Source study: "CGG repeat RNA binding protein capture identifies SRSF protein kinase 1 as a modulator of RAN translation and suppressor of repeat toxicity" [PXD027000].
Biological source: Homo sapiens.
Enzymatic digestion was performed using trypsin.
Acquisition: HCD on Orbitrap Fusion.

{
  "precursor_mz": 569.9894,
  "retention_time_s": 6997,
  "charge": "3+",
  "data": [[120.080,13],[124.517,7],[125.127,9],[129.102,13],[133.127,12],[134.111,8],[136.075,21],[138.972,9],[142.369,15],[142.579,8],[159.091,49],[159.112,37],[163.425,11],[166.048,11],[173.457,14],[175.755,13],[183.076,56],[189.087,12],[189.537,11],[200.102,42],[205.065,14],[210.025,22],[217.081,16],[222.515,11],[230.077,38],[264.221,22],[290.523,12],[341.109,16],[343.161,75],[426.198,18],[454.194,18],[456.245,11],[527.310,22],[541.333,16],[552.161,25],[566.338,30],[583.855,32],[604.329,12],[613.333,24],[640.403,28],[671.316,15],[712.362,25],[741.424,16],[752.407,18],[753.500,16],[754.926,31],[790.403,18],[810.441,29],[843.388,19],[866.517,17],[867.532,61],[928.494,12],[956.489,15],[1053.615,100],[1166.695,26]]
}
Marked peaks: 264.221: y2 +LK(+4) | 640.403: y5 +K(+4)DE | 753.500: y6 +I | 867.532: y7 +N | 1053.615: y8 +W | 527.310: y8++ | 1166.695: y9 +I | 583.855: y9++ | 754.926: y12++ +NDL | 200.102: b2 +AQ | 133.127: y1-H2O | 134.111: y1-NH3 | 810.441: y13-NH3++ | 183.076: b2-NH3 | 230.077: ND internal | 343.161: NDL internal | 456.245: NDLI internal | 159.091: immonium W
Interpretation: AQNDLIWNIK(+4)DELK(+4) 0.99
Modified residues: a SILAC label on K10 and a SILAC label on K14; Monoisotopic mass: 1706.9443 Da; Precursor error: +1.2 ppm; Share of listed intensity explained: 53%; Source protein: Poly [ADP-ribose] polymerase 1 (PARP1, P09874); Residues: 240-253; Precursor neutral mass: 1706.946 Da